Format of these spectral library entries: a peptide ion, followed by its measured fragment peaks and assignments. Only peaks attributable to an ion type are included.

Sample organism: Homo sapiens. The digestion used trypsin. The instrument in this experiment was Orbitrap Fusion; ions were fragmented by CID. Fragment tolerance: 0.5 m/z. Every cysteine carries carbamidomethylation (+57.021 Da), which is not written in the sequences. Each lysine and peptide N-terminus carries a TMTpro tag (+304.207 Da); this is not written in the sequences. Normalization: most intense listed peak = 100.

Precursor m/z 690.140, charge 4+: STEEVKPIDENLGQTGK
451.35|14.1 <y1>
508.41|66.9 <y2>
509.39|16.5 <y2 M+1>
609.42|28.1 <y3>
610.39|8.6 <y3 M+1>
642.02|100.0 <b6(2+)>
776.47|8.8 <y5-H2O>
794.47|5.9 <y5>
850.52|6.0 <b5>
869.29|9.9 <b10(2+)>
926.15|23.4 <b11(2+)>
982.85|44.2 <b12(2+)>
Probability correct: 99%

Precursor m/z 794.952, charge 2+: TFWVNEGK
406.27|36.7 <b1>
451.31|31.2 <y1>
508.36|63.3 <y2>
553.25|43.0 <b2>
637.45|36.8 <y3>
739.41|68.7 <b3>
751.39|100.0 <y4>
752.35|21.5 <y4 M+1>
786.31|73.4 <parent-H2O(2+)>
786.92|42.1 <parent-NH3(2+)>
838.47|87.8 <b4>
839.52|20.5 <b4 M+1>
850.47|50.3 <y5>
851.56|30.8 <y5 M+1>
952.54|24.3 <b5>
1036.61|58.8 <y6>
1081.58|56.6 <b6>
1138.57|20.8 <b7>
1183.67|49.4 <y7>
1184.69|31.1 <y7 M+1>
Probability correct: 99%